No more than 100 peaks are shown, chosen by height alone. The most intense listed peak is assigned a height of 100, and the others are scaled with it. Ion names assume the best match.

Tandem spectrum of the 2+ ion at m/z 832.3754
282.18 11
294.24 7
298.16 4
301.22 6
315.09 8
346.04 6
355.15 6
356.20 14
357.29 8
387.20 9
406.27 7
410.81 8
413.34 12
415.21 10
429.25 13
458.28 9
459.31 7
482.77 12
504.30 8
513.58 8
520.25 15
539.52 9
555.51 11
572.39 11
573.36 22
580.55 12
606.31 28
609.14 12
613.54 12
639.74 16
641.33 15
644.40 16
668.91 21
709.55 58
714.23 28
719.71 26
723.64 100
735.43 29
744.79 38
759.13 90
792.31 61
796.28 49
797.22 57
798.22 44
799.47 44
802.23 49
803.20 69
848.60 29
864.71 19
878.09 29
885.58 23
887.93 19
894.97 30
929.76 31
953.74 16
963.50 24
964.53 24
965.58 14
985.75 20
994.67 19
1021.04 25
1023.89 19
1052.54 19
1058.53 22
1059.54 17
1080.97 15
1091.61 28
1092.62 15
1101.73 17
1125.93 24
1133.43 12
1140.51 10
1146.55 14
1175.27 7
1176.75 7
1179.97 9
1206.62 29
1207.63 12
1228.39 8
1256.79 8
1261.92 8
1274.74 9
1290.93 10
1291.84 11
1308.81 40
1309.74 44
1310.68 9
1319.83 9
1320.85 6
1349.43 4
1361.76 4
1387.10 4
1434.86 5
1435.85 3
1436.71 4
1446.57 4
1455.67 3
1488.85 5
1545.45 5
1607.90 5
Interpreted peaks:
356.20 y3
606.31 y5
735.43 y6
848.60 y7
963.50 y8
1091.61 y9
1206.62 y10
1319.83 y11
1434.86 y12
458.28 b5
573.36 b6
929.76 b9
1058.53 b10
1308.81 b12
723.64 b13^2
759.13 b14^2
1059.54 b10 isotope
1092.62 y9 isotope
1207.63 y10 isotope
1320.85 y11 isotope
1435.85 y12 isotope
Rank 1: SAADLDKDLESYHAE [99%]
Monoisotopic mass: 1662.7373 Da; Mass error: -0.6 ppm; Share of listed intensity explained: 29%; Backbone bonds with an ion: 11 of 14; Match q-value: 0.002; Precursor neutral mass: 1662.736 Da; Order taken from the database: S1-A3, S11-Y12

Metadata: Source organism: Arabidopsis thaliana. Protein cleavage by trypsin. Measurements were performed with LTQ Orbitrap Velos as the instrument. Fragment masses are of low resolution, good to about 0.5 m/z.